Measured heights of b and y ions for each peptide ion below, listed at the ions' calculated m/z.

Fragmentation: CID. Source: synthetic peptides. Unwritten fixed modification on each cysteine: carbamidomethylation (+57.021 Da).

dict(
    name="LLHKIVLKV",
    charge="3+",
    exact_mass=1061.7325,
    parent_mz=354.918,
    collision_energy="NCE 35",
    peaks={118.086: (445, "y1"), 180.136: (29, "y3^2+"), 227.175: (1431, "b2"), 229.670: (275, "y4^2+"), 246.181: (687, "y2"), 246.668: (687, "b4^2+"), 286.213: (568, "y5^2+"), 303.210: (1383, "b5^2+"), 350.260: (155, "y6^2+"), 352.745: (10, "b6^2+"), 359.265: (389, "y3"), 364.234: (344, "b3"), 409.287: (30, "b7^2+"), 418.789: (10000, "y7^2+"), 458.334: (1460, "y4"), 473.334: (1211, "b8^2+"), 475.331: (3325, "y8^2+"), 492.329: (661, "b4"), 571.418: (472, "y5"), 605.413: (175, "b5"), 699.513: (159, "y6"), 704.482: (107, "b6"), 817.566: (84, "b7")}
)

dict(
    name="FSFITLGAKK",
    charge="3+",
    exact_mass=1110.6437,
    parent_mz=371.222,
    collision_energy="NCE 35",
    peaks={138.108: (8, "y2^2+"), 147.113: (81, "y1"), 173.626: (12, "y3^2+"), 202.137: (188, "y4^2+"), 235.108: (1571, "b2"), 258.679: (265, "y5^2+"), 275.208: (49, "y2"), 309.203: (263, "y6^2+"), 346.245: (369, "y3"), 365.745: (1708, "y7^2+"), 382.176: (48, "b3"), 403.266: (1063, "y4"), 439.279: (10000, "y8^2+"), 482.795: (6958, "y9^2+"), 483.276: (6958, "b9^2+"), 495.260: (156, "b4"), 516.350: (379, "y5"), 596.308: (148, "b5"), 617.398: (453, "y6"), 709.392: (21, "b6"), 730.482: (58, "y7"), 766.413: (7, "b7"), 837.451: (13, "b8")}
)

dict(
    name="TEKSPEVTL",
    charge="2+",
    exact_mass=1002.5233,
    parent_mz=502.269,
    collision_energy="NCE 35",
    peaks={231.098: (1736, "b2"), 233.150: (4365, "y2"), 272.142: (11, "b5^2+"), 332.218: (389, "y3"), 336.664: (29, "b6^2+"), 359.193: (436, "b3"), 386.198: (357, "b7^2+"), 387.224: (237, "y7^2+"), 436.722: (10000, "b8^2+"), 446.225: (556, "b4"), 451.745: (55, "y8^2+"), 461.261: (138, "y4"), 543.277: (65, "b5"), 558.313: (581, "y5"), 645.345: (642, "y6"), 672.320: (756, "b6"), 771.388: (7275, "b7"), 773.440: (4395, "y7"), 872.436: (1719, "b8"), 902.483: (90, "y8")}
)

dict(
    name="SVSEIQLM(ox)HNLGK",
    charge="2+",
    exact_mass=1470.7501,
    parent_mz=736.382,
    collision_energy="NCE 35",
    peaks={274.140: (620, "b3"), 317.218: (692, "y3"), 358.181: (97, "y6^2+"), 403.182: (1099, "b4"), 431.261: (1776, "y4"), 478.753: (280, "y8^2+"), 516.266: (906, "b5"), 521.255: (729, "b9^2+"), 535.295: (1271, "y9^2+"), 568.320: (3184, "y5"), 578.277: (175, "b10^2+"), 599.816: (4138, "y10^2+"), 634.819: (1396, "b11^2+"), 643.332: (10000, "y11^2+"), 644.325: (1493, "b6"), 663.330: (454, "b12^2+"), 692.866: (745, "y12^2+"), 715.356: (3572, "y6"), 757.409: (640, "b7"), 828.440: (4246, "y7"), 904.444: (445, "b8"), 956.498: (4897, "y8"), 1041.503: (1720, "b9"), 1069.582: (1945, "y9"), 1155.546: (1139, "b10"), 1198.625: (433, "y10"), 1268.630: (3647, "b11"), 1285.657: (1879, "y11"), 1325.652: (1025, "b12"), 1384.725: (16, "y12")}
)

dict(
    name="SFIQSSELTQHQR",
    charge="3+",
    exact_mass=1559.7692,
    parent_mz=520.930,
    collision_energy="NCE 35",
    peaks={152.092: (2, "y2^2+"), 175.119: (27, "y1"), 220.622: (2, "y3^2+"), 235.108: (1439, "b2"), 284.651: (21, "y4^2+"), 303.178: (205, "y2"), 335.175: (73, "y5^2+"), 348.192: (507, "b3"), 391.717: (126, "y6^2+"), 440.236: (52, "y3"), 456.238: (80, "y7^2+"), 476.250: (193, "b4"), 499.754: (521, "y8^2+"), 543.270: (1172, "y9^2+"), 563.282: (76, "b5"), 568.295: (28, "y4"), 607.300: (3767, "y10^2+"), 629.807: (15, "b11^2+"), 650.314: (45, "b6"), 663.842: (10000, "y11^2+"), 669.343: (129, "y5"), 737.376: (72, "y12^2+"), 779.357: (20, "b7"), 782.427: (19, "y6"), 892.441: (12, "b8"), 911.469: (14, "y7"), 993.489: (2, "b9"), 998.501: (3, "y8"), 1085.533: (12, "y9"), 1121.547: (3, "b10")}
)

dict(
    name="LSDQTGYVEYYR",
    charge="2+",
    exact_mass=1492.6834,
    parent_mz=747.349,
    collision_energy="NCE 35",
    peaks={316.150: (254, "b3"), 338.182: (598, "y2"), 444.209: (687, "b4"), 501.246: (1742, "y3"), 545.257: (785, "b5"), 589.777: (375, "y9^2+"), 602.278: (286, "b6"), 630.288: (2942, "y4"), 647.291: (667, "y10^2+"), 690.807: (622, "y11^2+"), 729.357: (10000, "y5"), 765.341: (597, "b7"), 864.410: (842, "b8"), 892.420: (1044, "y6"), 949.441: (3838, "y7"), 993.452: (773, "b9"), 1050.489: (2433, "y8"), 1156.516: (540, "b10"), 1178.548: (329, "y9"), 1293.575: (377, "y10"), 1319.579: (498, "b11"), 1380.607: (115, "y11")}
)

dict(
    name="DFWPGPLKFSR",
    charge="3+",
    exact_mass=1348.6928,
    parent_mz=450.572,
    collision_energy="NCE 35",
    peaks={131.579: (2, "y2^2+"), 175.119: (141, "y1"), 262.151: (103, "y2"), 263.103: (1222, "b2"), 269.161: (24, "y4^2+"), 325.703: (13, "y5^2+"), 374.229: (1014, "y6^2+"), 402.740: (986, "y7^2+"), 409.219: (304, "y3"), 451.266: (101, "y8^2+"), 537.314: (377, "y4"), 544.306: (10000, "y9^2+"), 544.782: (10000, "b9^2+"), 546.235: (65, "b4"), 588.298: (2, "b10^2+"), 603.256: (7, "b5"), 650.398: (79, "y5"), 700.309: (2, "b6"), 747.451: (182, "y6"), 804.473: (126, "y7"), 813.393: (2, "b7")}
)

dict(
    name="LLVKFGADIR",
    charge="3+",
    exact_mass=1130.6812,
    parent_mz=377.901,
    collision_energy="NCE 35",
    peaks={175.119: (138, "y1"), 202.119: (121, "y3^2+"), 227.175: (9219, "b2"), 237.637: (75, "y4^2+"), 266.148: (46, "y5^2+"), 288.203: (1498, "y2"), 301.207: (71, "b5^2+"), 326.244: (396, "b3"), 339.682: (196, "y6^2+"), 365.237: (378, "b7^2+"), 403.730: (2881, "y7^2+"), 422.750: (421, "b8^2+"), 453.264: (1069, "y8^2+"), 474.267: (221, "y4"), 479.292: (28, "b9^2+"), 509.806: (10000, "y9^2+"), 531.289: (632, "y5"), 601.407: (58, "b5"), 658.429: (107, "b6"), 678.357: (3433, "y6"), 729.466: (49, "b7"), 806.452: (40, "y7"), 844.493: (14, "b8")}
)

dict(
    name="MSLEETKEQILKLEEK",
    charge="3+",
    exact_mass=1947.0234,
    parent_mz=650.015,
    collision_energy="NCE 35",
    peaks={203.103: (28, "y3^2+"), 219.080: (443, "b2"), 276.155: (1460, "y2"), 323.692: (132, "y5^2+"), 332.164: (457, "b3"), 405.198: (152, "y3"), 410.199: (415, "b7^2+"), 436.776: (205, "y7^2+"), 461.206: (392, "b4"), 474.721: (127, "b8^2+"), 500.806: (1040, "y8^2+"), 518.282: (1444, "y4"), 538.750: (177, "b9^2+"), 565.327: (305, "y9^2+"), 590.249: (378, "b5"), 595.292: (684, "b10^2+"), 629.374: (673, "y10^2+"), 646.377: (16, "y5"), 679.898: (2072, "y11^2+"), 691.297: (383, "b6"), 715.882: (274, "b12^2+"), 744.419: (4253, "y12^2+"), 759.461: (1768, "y6"), 772.424: (225, "b13^2+"), 808.941: (7285, "y13^2+"), 819.392: (358, "b7"), 836.945: (6733, "b14^2+"), 865.483: (9062, "y14^2+"), 872.545: (452, "y7"), 901.466: (1332, "b15^2+"), 908.999: (10000, "y15^2+"), 948.434: (385, "b8"), 1000.604: (127, "y8"), 1076.493: (606, "b9"), 1129.646: (137, "y9"), 1189.577: (342, "b10"), 1302.661: (621, "b11"), 1358.789: (82, "y11"), 1430.756: (30, "b12"), 1543.840: (31, "b13")}
)